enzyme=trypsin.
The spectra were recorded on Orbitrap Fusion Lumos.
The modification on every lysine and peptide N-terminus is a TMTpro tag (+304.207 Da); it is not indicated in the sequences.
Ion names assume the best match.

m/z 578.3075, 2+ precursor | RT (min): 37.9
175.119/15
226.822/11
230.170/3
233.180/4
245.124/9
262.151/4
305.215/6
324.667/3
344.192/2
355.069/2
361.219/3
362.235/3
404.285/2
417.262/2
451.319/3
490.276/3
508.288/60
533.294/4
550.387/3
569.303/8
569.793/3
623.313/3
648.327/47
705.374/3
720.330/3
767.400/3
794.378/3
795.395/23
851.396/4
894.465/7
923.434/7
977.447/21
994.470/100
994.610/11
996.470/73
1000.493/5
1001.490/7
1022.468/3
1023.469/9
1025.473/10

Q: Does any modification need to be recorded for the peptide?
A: No.

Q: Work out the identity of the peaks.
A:
m/z 175.12: y(1) +R
m/z 262.15: y(2) +S
m/z 361.22: y(3) +V
m/z 508.29: y(4) +F
m/z 623.31: y(5) +D
m/z 794.38: y(7) +GN
m/z 362.24: b(1) +G
m/z 648.33: b(4) +GND
m/z 795.40: b(5) +F
m/z 894.47: b(6) +V
m/z 245.12: y(2)-NH3
m/z 344.19: y(3)-NH3
m/z 490.28: y(4)-H2O
m/z 720.33: y(6)-NH3
m/z 767.40: a(5)
m/z 569.30: p-H2O++
m/z 569.79: p-NH3++
m/z 305.22: tag ion

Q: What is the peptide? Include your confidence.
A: GGNDFVSR
Match confidence: 0.99

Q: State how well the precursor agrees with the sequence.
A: Calculated m/z: 578.3075; error: 0.0 ppm.

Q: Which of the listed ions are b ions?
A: b1, b4, b5 and b6.